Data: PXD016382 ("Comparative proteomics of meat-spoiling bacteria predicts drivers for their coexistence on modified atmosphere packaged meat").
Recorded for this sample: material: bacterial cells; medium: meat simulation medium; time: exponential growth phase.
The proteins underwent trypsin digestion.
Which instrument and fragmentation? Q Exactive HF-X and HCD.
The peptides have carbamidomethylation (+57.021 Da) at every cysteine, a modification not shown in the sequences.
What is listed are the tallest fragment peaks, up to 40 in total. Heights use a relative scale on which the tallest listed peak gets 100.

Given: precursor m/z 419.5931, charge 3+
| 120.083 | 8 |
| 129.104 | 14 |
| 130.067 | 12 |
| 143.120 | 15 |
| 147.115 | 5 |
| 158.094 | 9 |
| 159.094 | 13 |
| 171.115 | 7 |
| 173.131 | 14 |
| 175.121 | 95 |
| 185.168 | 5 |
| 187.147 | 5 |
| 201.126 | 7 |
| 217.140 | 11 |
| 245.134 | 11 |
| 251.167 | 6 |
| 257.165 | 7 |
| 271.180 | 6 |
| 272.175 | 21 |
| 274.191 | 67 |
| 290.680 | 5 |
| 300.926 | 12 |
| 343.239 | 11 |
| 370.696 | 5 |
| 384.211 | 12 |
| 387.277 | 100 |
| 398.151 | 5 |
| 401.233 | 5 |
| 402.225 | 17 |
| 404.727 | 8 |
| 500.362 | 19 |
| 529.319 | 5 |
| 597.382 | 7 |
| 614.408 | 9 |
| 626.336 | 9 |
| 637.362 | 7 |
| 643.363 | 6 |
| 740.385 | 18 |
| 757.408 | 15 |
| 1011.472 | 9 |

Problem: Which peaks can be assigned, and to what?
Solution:
y1 175.121
y2 274.191
y3 387.277
y4 500.362
y5 614.408
b3 343.239
b4 529.319
b5 643.363
b6 757.408
y1-NH3 158.094
y2-NH3 257.165
y5-NH3 597.382
b5-NH3 626.336
b6-NH3 740.385
b6-NH3^2+ 370.696
Imm-W 159.094

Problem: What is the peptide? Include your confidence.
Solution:
1. KTLWNNLLVR [firm]

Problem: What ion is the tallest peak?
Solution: Peak m/z 387.277 -> y3: the last 3 residues (LVR), charge 1+.

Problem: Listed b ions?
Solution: b3, b4, b5 and b6.

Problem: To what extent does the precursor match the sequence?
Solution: The mass error is +13.8 ppm, as the calculated m/z is 419.5873.